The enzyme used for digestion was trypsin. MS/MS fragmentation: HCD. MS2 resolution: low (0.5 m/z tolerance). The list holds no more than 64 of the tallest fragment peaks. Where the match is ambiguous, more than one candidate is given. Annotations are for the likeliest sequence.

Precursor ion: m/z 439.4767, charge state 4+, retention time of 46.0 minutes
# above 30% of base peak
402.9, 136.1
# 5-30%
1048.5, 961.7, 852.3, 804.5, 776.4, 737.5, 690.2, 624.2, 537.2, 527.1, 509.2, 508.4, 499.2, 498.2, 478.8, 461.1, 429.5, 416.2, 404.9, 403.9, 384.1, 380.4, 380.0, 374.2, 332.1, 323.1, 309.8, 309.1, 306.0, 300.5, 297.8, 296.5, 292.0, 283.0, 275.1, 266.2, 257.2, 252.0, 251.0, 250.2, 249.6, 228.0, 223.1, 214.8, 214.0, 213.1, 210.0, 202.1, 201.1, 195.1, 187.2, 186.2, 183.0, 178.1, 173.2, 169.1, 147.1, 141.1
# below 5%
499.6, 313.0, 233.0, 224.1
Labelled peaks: 136.1 = immonium Y, 147.1 = y(1), 275.1 = y(2), 374.2 = y(3), 380.0 = b(4), 402.9 = b(7)^2, 527.1 = b(5), 537.2 = y(4), 624.2 = y(5), 690.2 = b(6), 737.5 = y(6), 852.3 = y(7)
Rank 1: AGHNFYNVDLSYVKK 99%
Precursor mass error: -0.6 ppm
Share of listed intensity explained: 38%
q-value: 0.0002
Observed mass: 1753.878 Da